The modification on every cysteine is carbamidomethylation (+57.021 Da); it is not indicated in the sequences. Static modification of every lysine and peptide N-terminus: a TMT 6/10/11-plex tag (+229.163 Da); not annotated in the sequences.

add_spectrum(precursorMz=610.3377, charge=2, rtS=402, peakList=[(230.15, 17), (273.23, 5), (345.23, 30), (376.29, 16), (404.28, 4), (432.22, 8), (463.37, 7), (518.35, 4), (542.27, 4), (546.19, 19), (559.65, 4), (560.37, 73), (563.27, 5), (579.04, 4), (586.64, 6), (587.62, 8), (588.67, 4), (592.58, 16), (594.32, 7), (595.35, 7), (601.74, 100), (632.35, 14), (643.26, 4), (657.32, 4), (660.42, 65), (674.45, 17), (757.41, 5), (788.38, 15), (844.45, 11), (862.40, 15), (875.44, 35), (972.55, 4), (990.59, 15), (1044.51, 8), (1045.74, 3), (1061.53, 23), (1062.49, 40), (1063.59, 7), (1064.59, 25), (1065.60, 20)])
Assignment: DSNNPSK
Estimated confidence: high
Modifications: only the fixed ones
Elemental formula: C45[13C]8H88N12[15N]2O18
Matched intensity: 64%
Bonds covered: 6 of 6
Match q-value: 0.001
From protein: Disks large-associated protein 5 (Dlgap5, Q8K4R9)
Organism: Mus musculus
Order not fixed by the main ion series: none
Labelled peaks: b1 (345.23); y1 (376.29); a2 (404.28); b2 (432.22); y2 (463.37); a3 (518.35); y3-H2O (542.27); b3 (546.19); y3 (560.37); prec-H2O^2 (601.74); a4 (632.35); b4-NH3 (643.26); y4-NH3 (657.32); b4 (660.42); y4 (674.45); b5 (757.41); y5 (788.38); b6 (844.45); y6 (875.44)

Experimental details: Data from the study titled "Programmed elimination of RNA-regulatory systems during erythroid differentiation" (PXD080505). Organisms in this study: Homo sapiens and Mus musculus. Sample conditions: material: sorted blood reticulocytes; method: TMT multiplexed, SPS-MS3 with FAIMS; fraction: BPRP fraction 09. The peptides result from digestion with trypsin. Fragment ions were generated by CID. Fragment masses are of low resolution, good to about 0.5 m/z.